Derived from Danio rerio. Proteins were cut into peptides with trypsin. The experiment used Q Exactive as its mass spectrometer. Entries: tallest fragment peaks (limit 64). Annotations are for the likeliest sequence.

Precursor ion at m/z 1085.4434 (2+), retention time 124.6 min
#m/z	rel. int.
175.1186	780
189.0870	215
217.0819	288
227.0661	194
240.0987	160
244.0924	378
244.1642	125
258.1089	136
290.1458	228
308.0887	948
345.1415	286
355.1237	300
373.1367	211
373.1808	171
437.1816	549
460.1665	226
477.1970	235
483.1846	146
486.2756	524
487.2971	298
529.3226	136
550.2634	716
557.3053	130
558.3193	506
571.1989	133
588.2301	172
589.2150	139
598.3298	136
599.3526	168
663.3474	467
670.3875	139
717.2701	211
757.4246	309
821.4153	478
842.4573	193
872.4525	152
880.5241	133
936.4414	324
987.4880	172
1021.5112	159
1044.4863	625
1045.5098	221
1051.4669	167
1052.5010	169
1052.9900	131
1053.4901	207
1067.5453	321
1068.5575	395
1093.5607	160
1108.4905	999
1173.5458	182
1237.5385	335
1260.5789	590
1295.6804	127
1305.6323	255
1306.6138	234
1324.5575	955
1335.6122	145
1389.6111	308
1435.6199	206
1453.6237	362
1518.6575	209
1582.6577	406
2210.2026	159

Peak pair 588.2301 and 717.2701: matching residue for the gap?
The gap amounts to 129.0400; the matching residue is glutamate (E) at residue mass 129.0426.

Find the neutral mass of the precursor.
Neutral mass = 2 × (m/z − 1.00728) = 2168.872 Da.

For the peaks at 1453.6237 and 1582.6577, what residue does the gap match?
Gap of 129.0340 observed, consistent with residue mass 129.0426 for glutamate (E).

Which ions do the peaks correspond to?
175.12 y1 +R | 290.15 y2 +D | 437.18 y3 +M(ox) | 550.26 y4 +I | 663.35 y5 +I | 821.42 y7 +SA | 936.44 y8 +D | 1051.47 y9 +D | 1108.49 y10 +G | 1237.54 y11 +E | 1324.56 y12 +S | 1453.62 y13 +E | 1582.66 y14 +E | 217.08 b2 +SE | 345.14 b3 +Q | 460.17 b4 +D | 588.23 b5 +Q | 717.27 b6 +E | 373.18 y3-CH4SO | 599.35 y5-CH4SO | 670.39 y6-CH4SO | 757.42 y7-CH4SO | 872.45 y8-CH4SO | 1389.61 y13-CH4SO | 1435.62 y13-H2O | 1518.66 y14-CH4SO | 571.20 b5-NH3 | 189.09 a2 | 240.10 EQ-H2O internal | 244.09 QD internal | 258.11 EQ internal | 355.12 EQD-H2O internal | 373.14 EQD internal

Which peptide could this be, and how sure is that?
SEQDQEESEGDDSAIIM(ox)DR
Confidence: 99%